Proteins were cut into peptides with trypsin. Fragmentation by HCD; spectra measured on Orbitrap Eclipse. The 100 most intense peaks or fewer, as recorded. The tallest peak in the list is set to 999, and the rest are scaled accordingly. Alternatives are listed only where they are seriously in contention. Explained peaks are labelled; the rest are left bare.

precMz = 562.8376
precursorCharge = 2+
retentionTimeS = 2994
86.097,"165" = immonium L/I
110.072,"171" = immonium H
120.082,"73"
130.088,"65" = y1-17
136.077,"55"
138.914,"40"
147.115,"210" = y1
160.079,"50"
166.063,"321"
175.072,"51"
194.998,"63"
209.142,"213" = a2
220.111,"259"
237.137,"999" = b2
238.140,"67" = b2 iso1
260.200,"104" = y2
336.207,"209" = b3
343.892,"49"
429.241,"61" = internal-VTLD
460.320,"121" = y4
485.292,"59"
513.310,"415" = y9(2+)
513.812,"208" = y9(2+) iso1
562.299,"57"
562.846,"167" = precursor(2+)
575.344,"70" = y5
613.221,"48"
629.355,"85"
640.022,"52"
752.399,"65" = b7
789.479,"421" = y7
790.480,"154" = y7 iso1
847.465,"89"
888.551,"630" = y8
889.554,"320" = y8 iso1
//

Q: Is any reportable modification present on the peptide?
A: No modifications to list.

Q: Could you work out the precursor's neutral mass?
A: 1123.661 Da, from (m/z − 1.00728) × 2.

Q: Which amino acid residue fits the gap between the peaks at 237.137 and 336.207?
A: With a residue mass of 99.068, valine (V) matches the gap of 99.070.

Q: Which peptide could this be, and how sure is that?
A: VHVTLDSLLK (99%)

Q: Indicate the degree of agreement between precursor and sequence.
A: Calculation gives m/z 562.8373, hence an error of +0.5 ppm.